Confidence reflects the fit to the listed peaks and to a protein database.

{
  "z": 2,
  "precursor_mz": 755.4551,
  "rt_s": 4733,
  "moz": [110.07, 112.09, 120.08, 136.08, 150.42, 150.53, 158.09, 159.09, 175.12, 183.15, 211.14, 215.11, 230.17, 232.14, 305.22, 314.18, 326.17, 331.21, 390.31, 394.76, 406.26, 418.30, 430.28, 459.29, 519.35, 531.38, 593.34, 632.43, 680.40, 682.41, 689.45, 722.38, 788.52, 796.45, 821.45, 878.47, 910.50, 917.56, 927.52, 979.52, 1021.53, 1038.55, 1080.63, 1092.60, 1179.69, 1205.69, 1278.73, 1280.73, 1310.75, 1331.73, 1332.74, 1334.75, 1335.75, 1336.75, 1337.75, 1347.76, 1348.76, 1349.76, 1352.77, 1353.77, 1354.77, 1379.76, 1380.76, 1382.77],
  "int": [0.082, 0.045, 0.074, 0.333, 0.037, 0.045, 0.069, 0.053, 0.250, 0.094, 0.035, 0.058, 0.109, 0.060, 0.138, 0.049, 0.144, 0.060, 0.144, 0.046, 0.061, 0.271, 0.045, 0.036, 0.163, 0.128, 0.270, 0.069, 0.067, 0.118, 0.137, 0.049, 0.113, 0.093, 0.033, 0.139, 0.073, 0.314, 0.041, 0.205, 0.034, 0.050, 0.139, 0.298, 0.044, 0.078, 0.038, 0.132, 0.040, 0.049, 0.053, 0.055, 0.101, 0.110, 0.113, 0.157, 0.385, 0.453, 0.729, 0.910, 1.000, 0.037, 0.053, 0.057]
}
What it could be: {"[+304.2071]-LLTGVEYVVGR": "very high"}
Elemental formula: C63[13C]7H117N15[15N]2O19
Monoisotopic mass: 1508.8887 Da
Precursor error: +4.6 ppm
Share of listed intensity explained: 37%
Bonds covered: 10 of 10
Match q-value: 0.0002
Species: Homo sapiens
Observed mass: 1508.896 Da
Labelled peaks:
| m/z | ion |
|---|---|
| 136.08 | immonium Y |
| 917.56 | b6 |
| 1092.60 | y10 |
| 418.30 | b1 |
| 593.34 | y5 |
| 175.12 | y1 |
| 979.52 | y9 |
| 390.31 | a1 |
| 878.47 | y8 |
| 1080.63 | b7 |
| 305.22 | intact tag |
| 689.45 | b4 |
| 531.38 | b2 |
| 788.52 | b5 |
| 158.09 | y1-17 |
| 632.43 | b3 |
| 232.14 | y2 |
| 331.21 | y3 |
| 215.11 | y2-17 |
| 314.18 | y3-17 |
| 722.38 | y6 |
| 112.09 | immonium R-17 |
| 430.28 | y4 |
| 1179.69 | b8 |
| 821.45 | y7 |

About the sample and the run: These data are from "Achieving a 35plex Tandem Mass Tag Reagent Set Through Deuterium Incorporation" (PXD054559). Organism: Homo sapiens. The enzyme used for digestion was trypsin. Fragmentation = HCD.